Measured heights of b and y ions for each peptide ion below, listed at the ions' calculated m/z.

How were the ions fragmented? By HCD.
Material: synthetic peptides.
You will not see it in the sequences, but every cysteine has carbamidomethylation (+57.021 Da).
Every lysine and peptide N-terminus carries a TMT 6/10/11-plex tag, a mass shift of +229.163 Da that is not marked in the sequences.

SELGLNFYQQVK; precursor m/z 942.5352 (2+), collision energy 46
317.202 45 b1
376.276 40 y1
446.245 100 b2
475.344 16 y2
559.329 36 b3
603.403 7 y3
616.350 75 b4
729.434 26 b5
731.461 3 y4
843.477 37 b6
894.525 2 y5
990.546 6 b7
1153.609 2 b8

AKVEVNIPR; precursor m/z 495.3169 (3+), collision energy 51
175.119 65 y1
193.132 2 y3^2
272.172 60 y2
301.207 34 b1
329.736 30 b2^2
379.270 27 b3^2
385.256 10 y3
443.792 100 b4^2
493.326 7 b5^2
499.299 8 y4
550.347 7 b6^2
598.367 19 y5
658.465 9 b2
727.410 8 y6
757.534 3 b3
826.478 7 y7
886.576 6 b4

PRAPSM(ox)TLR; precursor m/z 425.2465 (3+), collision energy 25
175.119 100 y1
242.166 40 b2^2
277.684 20 b3^2
288.203 20 y2
360.689 20 y6^2
389.251 40 y3
493.768 40 b7^2
550.310 40 b8^2

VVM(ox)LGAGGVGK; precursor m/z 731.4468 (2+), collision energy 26
329.239 97 b1
376.276 25 y1
428.307 82 b2
433.297 46 y2
532.366 8 y3
567.331 8 y10^2
575.342 43 b3
589.387 25 y4
646.409 58 y5
688.427 50 b4
717.446 27 y6
745.448 16 b5
774.467 100 y7
816.485 32 b6
873.507 13 b7
887.551 51 y8
930.528 8 b8
1029.596 22 b9
1034.587 46 y9
1086.618 5 b10
1133.655 58 y10

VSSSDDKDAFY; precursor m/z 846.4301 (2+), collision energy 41
182.081 2 y1
329.150 3 y2
329.239 100 b1
416.271 52 b2
503.303 30 b3
589.327 11 b7^2
590.335 15 b4
646.840 92 b8^2
682.359 9 b9^2
705.362 74 b5
755.893 4 b10^2
820.389 83 b6
872.472 38 y5
987.498 15 y6
1102.525 4 y7
1189.557 5 y8
1276.589 5 y9
1363.621 7 y10

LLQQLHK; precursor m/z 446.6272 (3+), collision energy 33
257.171 68 y2^2
313.713 11 y3^2
343.254 18 b1
376.276 79 y1
377.742 2 y4^2
441.772 2 y5^2
456.338 47 b2
481.803 5 b6^2
498.314 4 y6^2
513.335 100 y2
584.397 53 b3
626.419 16 y3
712.456 46 b4
754.477 3 y4
825.540 15 b5

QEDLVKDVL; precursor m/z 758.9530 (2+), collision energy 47
231.170 15 y2
358.229 26 b1
487.271 15 b2
586.358 2 b6^2
602.298 100 b3
643.871 5 b7^2
703.455 8 y4
715.382 25 b4
802.524 4 y5
814.451 11 b5
915.608 2 y6

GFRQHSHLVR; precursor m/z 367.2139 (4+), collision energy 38
175.119 100 y1
262.669 22 y4^2
274.187 68 y2
287.192 17 b1
295.684 41 b3^2
306.185 5 y5^2
314.842 2 b6^3
359.714 22 b4^2
387.271 88 y3
428.243 22 b5^2
434.260 12 b2
471.759 7 b6^2
524.330 15 y4
540.288 7 b7^2
590.361 7 b3
611.362 7 y5
718.420 7 b4